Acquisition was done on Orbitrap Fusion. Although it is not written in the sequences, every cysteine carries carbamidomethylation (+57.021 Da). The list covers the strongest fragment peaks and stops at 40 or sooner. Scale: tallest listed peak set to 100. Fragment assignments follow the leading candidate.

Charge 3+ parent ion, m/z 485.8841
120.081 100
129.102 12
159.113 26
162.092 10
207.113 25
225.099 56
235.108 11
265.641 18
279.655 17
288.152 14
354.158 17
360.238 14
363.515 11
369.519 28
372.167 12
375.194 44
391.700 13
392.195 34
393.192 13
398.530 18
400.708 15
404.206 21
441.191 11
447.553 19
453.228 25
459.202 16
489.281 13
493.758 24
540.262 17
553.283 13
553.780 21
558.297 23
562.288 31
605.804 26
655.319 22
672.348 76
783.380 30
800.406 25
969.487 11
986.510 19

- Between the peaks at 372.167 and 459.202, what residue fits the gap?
  The observed gap, 87.035, agrees with the residue mass of serine (S), 87.032.

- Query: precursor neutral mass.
  Neutral mass: 1454.630 Da; formula: (m/z − 1.00728) × 3.

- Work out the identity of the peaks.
  y3 (360.238), y4 (489.281), b2 (235.108), b3 (372.167), b4 (459.202), y1-H2O (129.102), y5-H3PO4^2+ (279.655), y6-H3PO4 (672.348), y7-H3PO4 (800.406), y7-H3PO4^2+ (400.708), y9-H3PO4 (986.510), y9-H3PO4^2+ (493.758), y10-H3PO4^2+ (562.288), y11-H3PO4^2+ (605.804), b3-H2O (354.158), b4-H2O (441.191), b5-H2O (540.262), a2 (207.113), p-H3PO4^3+ (453.228), SH internal (225.099), F immonium (120.081)

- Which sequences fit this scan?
  FSHSVQNS(+79.97)ERGK (0.99)